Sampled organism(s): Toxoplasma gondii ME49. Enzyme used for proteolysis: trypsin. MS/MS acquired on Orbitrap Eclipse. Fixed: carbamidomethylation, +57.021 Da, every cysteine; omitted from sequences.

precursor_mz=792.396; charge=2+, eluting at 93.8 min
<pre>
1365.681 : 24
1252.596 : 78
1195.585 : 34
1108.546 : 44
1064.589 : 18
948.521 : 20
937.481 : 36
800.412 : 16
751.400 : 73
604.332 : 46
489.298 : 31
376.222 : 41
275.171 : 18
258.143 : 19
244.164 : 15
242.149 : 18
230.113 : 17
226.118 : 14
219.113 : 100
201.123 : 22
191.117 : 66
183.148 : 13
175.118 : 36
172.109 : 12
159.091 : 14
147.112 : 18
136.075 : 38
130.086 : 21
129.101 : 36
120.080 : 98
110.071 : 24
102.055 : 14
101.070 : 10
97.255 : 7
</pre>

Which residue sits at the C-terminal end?
That is lysine (K).

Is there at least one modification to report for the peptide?
No.

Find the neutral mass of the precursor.
Using (m/z − 1.00728) × 2, the mass is 1582.777 Da.

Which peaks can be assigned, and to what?
y1	147.11
y2	275.17
y3	376.22
y4	489.30
y5	604.33
y6	751.40
y7	937.48
y9	1108.55
y10	1195.59
y11	1252.60
y12	1365.68
b2	219.11
y1-H2O	129.10
y1-NH3	130.09
y2-NH3	258.14
a2	191.12
internal TQ	230.11
internal ALG	242.15
immonium Q	101.07
immonium F	120.08
immonium W	159.09

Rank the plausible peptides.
{"FALGSGNWFDITQK": 0.99}

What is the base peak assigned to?
At m/z 219.113: b2, corresponding to the first 2 residues (FA), charge 1+.

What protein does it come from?
Proteasome/cyclosome repeat-containing protein (TGME49_263060, S8F830), residues 106 to 119.

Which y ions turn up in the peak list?
y1, y2, y3, y4, y5, y6, y7, y9, y10, y11 and y12.

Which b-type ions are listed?
b2.